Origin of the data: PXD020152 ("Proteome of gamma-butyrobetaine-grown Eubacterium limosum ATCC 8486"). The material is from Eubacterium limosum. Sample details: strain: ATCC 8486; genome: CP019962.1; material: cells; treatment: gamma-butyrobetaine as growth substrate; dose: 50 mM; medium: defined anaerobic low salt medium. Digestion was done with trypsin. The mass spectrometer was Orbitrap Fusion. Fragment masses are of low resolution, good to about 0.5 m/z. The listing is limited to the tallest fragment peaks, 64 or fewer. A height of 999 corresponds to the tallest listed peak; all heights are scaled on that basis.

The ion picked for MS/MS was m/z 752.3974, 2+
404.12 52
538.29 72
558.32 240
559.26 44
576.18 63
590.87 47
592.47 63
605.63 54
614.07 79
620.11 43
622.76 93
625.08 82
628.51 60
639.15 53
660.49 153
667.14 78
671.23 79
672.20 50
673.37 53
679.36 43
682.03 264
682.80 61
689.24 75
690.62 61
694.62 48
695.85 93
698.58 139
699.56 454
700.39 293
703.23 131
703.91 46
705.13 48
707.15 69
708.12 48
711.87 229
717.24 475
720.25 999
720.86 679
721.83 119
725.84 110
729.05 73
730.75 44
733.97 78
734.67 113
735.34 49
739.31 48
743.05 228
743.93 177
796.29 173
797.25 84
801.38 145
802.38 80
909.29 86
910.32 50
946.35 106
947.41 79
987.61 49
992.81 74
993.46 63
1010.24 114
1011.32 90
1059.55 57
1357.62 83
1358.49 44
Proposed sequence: LAAM[Oxidation]NADKDLNALK
Confidence in the match: moderate, 80%
Competing matches: LASMNADKDLNALK (very weak, 20%)
Neutral mass: 1502.780 Da
Peak annotations under the best match: 558.32 [y5], 559.26 [y5 isotope], 622.76 [b12++], 625.08 [y11++], 660.49 [y12++], 673.37 [y6], 695.85 [y13++], 703.23 [b7], 801.38 [y7], 802.38 [y7 isotope], 946.35 [b9], 947.41 [b9 isotope], 987.61 [y9], 1059.55 [b10], 1357.62 [b13], 1358.49 [b13 isotope]